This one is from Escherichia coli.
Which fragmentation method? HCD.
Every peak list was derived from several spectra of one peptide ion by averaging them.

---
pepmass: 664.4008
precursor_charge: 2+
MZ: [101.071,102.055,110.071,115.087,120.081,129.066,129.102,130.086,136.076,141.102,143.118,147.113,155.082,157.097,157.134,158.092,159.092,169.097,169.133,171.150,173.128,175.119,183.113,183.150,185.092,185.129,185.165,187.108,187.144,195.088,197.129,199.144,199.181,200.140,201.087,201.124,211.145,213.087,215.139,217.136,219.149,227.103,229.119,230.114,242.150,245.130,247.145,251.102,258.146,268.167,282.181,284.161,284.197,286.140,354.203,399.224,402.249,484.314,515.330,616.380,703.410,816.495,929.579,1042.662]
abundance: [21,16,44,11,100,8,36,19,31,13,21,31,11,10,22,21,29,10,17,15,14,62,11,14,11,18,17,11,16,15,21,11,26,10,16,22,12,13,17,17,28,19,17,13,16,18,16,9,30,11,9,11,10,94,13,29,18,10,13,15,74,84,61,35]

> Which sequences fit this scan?
DGILLLSTLGGLR (prob. 0.99)

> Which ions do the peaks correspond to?
175.119 [y1], 402.249 [y4], 515.330 [y5], 616.380 [y6], 703.410 [y7], 816.495 [y8], 929.579 [y9], 1042.662 [y10], 286.140 [b3], 399.224 [b4], 158.092 [y1-NH3], 258.146 [a3], 284.197 [internal-GIL]

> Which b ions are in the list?
b3 and b4.

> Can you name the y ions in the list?
y1, y4, y5, y6, y7, y8, y9 and y10.